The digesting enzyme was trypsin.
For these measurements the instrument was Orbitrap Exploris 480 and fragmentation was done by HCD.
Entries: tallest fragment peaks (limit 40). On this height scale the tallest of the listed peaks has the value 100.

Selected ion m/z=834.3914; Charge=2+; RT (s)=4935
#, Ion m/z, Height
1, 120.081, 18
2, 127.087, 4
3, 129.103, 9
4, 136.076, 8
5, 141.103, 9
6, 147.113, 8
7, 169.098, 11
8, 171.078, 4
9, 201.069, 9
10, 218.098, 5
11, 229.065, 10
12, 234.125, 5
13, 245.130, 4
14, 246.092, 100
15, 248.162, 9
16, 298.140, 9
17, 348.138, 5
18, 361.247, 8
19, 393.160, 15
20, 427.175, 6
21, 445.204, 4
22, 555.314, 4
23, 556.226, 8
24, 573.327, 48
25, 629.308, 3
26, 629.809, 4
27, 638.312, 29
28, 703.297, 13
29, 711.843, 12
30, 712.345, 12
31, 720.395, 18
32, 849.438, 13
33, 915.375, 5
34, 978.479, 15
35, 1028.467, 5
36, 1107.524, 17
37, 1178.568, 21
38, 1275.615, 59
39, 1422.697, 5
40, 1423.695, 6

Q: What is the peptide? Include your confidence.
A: MNFPAEEEFPDLTK (high, 99%)

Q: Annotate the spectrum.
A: 246.092 = b2; 1275.615 = y11; 573.327 = y5; 638.312 = y11^2; 1178.568 = y10; 120.081 = F immonium; 720.395 = y6; 1107.524 = y9; 393.160 = b3; 978.479 = y8; 849.438 = y7; 703.297 = internal PAEEEF; 712.345 = y12^2 M+1; 711.843 = y12^2; 169.098 = internal PA; 229.065 = b2-NH3; 248.162 = y2; 298.140 = internal PAE; 129.103 = y1-H2O; 141.103 = internal PA-CO; 556.226 = internal PAEEE; 147.113 = y1; 361.247 = y3; 1423.695 = y12 M+1; 1422.697 = y12; 218.098 = a2; 245.130 = internal FP; 555.314 = y5-H2O; 629.809 = y11-H2O^2 M+1; 629.308 = y11-H2O^2

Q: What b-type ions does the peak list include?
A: b2 and b3.

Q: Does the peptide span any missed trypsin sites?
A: No site was missed.

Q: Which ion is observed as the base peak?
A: Peak m/z 246.092 -> b2: the first 2 residues (MN), charge 1+.

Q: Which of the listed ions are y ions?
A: y1, y2, y3, y5, y6, y7, y8, y9, y10, y11 and y12.